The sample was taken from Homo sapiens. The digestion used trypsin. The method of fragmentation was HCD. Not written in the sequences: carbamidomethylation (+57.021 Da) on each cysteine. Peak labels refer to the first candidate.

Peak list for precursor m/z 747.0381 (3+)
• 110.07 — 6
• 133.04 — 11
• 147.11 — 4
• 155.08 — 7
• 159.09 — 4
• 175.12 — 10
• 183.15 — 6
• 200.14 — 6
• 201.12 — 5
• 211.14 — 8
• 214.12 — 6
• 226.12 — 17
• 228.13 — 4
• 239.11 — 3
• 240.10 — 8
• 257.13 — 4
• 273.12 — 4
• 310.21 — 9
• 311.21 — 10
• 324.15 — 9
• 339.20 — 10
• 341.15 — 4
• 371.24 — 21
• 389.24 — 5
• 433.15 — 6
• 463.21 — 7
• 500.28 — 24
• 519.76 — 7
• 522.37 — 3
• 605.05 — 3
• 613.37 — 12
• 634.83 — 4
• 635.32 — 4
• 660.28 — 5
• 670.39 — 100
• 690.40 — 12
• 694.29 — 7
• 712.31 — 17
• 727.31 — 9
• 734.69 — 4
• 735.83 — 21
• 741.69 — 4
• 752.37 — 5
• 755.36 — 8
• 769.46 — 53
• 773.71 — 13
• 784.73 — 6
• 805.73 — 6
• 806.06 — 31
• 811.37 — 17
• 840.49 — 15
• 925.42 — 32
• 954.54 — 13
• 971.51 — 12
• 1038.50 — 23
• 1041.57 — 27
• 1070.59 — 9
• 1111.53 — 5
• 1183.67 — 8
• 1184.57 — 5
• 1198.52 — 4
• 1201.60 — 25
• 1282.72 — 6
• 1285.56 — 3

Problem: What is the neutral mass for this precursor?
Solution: 2238.092 Da, calculated as (m/z − 1.00728) × 3.

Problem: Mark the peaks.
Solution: {"175.12": "y1 +R", "371.24": "y3 +PV", "500.28": "y4 +E", "613.37": "y5 +I", "670.39": "y6 +G", "769.46": "y7 +V", "840.49": "y8 +A", "954.54": "y9 +N", "1041.57": "y10 +S", "1201.60": "y11 +C", "324.15": "b2 +WH", "712.31": "b6", "811.37": "b7 +V", "925.42": "b8 +N", "463.21": "b8²⁺", "1038.50": "b9 +I", "519.76": "b9²⁺", "1198.52": "b10 +C", "1285.56": "b11 +S", "735.83": "b13²⁺ +NA", "1184.57": "y11-NH3", "694.29": "b6-H2O", "727.31": "b13-NH3²⁺", "200.14": "int(NI-CO)", "214.12": "int(VN)", "228.13": "int(NI)", "273.12": "int(SNA)", "433.15": "int(CSNA)", "110.07": "immonium H", "133.04": "immonium C(cam)", "159.09": "immonium W"}

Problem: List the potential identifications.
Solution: WHDSSVVNICSNAVGIEPVR
Confidence: 0.98
Other possibilities: n/a

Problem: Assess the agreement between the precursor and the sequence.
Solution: Compared with the calculated m/z (747.0357), the error amounts to +3.3 ppm.